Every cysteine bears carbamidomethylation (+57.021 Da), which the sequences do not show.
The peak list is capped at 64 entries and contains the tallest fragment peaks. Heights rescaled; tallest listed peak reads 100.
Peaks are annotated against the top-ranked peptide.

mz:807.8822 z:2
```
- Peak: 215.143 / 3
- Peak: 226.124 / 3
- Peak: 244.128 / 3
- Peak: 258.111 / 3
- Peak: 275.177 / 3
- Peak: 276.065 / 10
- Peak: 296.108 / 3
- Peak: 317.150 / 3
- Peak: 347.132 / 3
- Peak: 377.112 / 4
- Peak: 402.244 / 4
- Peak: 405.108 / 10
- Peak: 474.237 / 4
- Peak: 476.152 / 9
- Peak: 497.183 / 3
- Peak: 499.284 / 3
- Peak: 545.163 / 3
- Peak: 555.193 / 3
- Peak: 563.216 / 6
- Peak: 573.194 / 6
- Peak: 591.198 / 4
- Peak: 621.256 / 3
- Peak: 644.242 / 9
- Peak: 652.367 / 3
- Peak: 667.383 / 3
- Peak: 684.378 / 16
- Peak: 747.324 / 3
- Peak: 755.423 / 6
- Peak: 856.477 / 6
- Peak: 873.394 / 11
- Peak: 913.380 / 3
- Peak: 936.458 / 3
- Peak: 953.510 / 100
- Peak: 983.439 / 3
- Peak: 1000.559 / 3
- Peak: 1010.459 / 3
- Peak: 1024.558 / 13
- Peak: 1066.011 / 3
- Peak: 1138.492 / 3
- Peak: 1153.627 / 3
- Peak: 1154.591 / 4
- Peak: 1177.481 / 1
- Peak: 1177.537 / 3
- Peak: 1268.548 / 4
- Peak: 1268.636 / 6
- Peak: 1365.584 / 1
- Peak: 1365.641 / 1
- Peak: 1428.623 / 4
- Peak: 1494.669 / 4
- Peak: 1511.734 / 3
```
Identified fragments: 953.510: y9; 684.378: y6; 1024.558: y10; 405.108: internal CDE; 276.065: internal CD; 644.242: b6-H2O; 573.194: b5-H2O; 1268.636: y12; 755.423: y7; 563.216: a5; 856.477: y8; 402.244: y3; 591.198: b5; 347.132: b3; 913.380: b9-H2O
Leading candidate: SVCDEAPTAPNAVQR [99%]
Modified residues: only the fixed ones
Calculated mass: 1613.7468 Da
Mass error: +1.9 ppm
Stretches of unproven order: S1-C3, D4-E5, P10-A12, V13-R15

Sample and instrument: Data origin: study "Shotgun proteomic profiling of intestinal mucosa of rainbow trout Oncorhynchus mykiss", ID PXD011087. The sample derives from Oncorhynchus mykiss. Recorded for this sample: material: posterior intestinal mucosa; treatment: Yersinia ruckeri biotype 1 (CSF007-82) bath exposure; time: 3 days post exposure; extract: FASP tryptic digest. Proteolysis was carried out with trypsin. Recorded on TripleTOF 5600.